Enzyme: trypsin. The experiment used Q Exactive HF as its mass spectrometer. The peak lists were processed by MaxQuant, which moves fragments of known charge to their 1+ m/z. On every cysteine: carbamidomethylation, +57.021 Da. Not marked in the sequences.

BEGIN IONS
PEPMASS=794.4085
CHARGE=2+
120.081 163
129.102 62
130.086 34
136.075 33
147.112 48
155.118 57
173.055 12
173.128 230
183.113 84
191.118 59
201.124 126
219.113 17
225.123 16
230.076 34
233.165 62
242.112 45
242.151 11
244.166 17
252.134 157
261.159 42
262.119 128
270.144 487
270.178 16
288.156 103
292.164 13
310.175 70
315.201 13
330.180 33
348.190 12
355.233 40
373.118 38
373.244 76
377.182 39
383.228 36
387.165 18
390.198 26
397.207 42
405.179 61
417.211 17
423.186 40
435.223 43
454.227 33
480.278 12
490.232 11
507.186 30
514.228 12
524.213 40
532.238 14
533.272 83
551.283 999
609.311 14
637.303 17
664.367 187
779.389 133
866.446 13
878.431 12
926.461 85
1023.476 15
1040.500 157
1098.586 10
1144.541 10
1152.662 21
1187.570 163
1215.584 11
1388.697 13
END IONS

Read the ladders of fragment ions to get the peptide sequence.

Precursor record: m/z 794.4085 | charge 2+ | neutral mass 1586.802 Da.

y fragments, read from the C-terminus, starting with one water and one proton (19.018):
y1 147.112: +128.094 = K
y2 310.175: +163.063 = Y
y3 397.207: +87.032 = S
y4 454.227: +57.020 = G
y5 551.283: +97.056 = P
y6 664.367: +113.084 = L/I
y7 779.389: +115.022 = D
y8 926.461: +147.072 = F
y9 1040.500: +114.039 = N
y10 1187.570: +147.070 = F
Spacing between the final y ion and MH+: 400.24 = a stretch of undetermined residues

The b ladder begins at 1.007 (a proton) and is read from the N-terminus:
b2 201.124: +200.117 = a gap consistent with L/I + S, or T + V
b3 288.156: +87.032 = S

b 288.156 plus y 1187.570 differs from the neutral mass plus two protons by 113.09 = L/I

Combined: {200.117}SLFNFDLPGSYK. These steps give only the mass of each gap. I and L are not distinguished.

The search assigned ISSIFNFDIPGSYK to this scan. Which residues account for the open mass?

200.117 Da is IS, whose residues add up to 200.116.
The whole peptide comes to 1586.798 Da, against 1586.802 measured.

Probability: 0.99
Peak assignments: Imm-F = 120.081; y1-H2O = 129.102; y1-NH3 = 130.086; Imm-Y = 136.075; y1 = 147.112; a2 = 173.128; b2-H2O = 183.113; b2 = 201.124; IF-CO internal = 233.165; PGS internal = 242.112; IF internal = 261.159; FN internal = 262.119; b3-H2O = 270.144; b3 = 288.156; y2-H2O = 292.164; y2 = 310.175; SIF-H2O internal = 330.180; SIF internal = 348.190; b4-H2O = 383.228; y7^2 = 390.198; y3 = 397.207; PGSY internal = 405.179; SSIF internal = 435.223; y4 = 454.227; NFDI internal = 490.232; FNFD internal = 524.213; y5-H2O = 533.272; y5 = 551.283; y6 = 664.367; y7 = 779.389; y8 = 926.461; y9-NH3 = 1023.476; y9 = 1040.500; y10 = 1187.570